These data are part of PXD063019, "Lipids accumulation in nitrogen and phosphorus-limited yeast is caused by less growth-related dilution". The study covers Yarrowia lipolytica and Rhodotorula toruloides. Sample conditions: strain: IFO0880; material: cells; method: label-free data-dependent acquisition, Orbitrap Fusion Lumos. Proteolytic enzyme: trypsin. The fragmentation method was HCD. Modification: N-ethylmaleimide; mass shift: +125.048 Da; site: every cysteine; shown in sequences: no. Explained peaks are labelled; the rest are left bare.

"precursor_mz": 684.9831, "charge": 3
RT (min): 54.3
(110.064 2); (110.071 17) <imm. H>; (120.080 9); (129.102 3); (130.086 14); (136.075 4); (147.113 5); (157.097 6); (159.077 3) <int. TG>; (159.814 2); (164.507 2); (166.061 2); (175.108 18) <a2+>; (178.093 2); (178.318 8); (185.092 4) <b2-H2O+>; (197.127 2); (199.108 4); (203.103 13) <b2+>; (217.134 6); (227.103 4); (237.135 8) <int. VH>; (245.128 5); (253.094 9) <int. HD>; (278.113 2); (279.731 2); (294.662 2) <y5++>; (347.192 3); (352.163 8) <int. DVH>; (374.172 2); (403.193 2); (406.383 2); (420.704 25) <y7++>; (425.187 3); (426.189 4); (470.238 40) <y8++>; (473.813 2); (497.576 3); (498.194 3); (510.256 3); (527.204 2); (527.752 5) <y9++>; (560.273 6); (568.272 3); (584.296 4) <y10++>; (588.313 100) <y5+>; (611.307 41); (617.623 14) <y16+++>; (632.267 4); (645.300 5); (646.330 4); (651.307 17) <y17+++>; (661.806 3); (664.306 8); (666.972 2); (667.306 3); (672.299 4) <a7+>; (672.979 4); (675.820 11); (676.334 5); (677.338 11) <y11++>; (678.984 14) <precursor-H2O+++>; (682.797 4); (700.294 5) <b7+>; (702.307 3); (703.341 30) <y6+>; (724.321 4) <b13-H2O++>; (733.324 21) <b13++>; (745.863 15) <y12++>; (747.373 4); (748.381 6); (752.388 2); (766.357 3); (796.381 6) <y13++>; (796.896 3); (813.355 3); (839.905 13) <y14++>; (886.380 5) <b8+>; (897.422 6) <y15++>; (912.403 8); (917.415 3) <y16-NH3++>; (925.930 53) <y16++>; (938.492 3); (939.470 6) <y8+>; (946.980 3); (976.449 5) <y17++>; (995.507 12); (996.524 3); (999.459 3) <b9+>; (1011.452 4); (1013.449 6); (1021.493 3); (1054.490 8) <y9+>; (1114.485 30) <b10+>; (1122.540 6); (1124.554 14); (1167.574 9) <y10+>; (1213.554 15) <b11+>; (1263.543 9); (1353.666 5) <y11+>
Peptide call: TTGDSTHWIDVHDPSTQR, probability 99%
Modified residues: none
Elemental formula: C86H129N27O32
Theoretical neutral mass: 2051.9297 Da
Explained intensity: 64%
Cleavages seen: 13 of 17
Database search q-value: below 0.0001
Neutral mass: 2051.927 Da
Peptide ends: one end was not made by the enzyme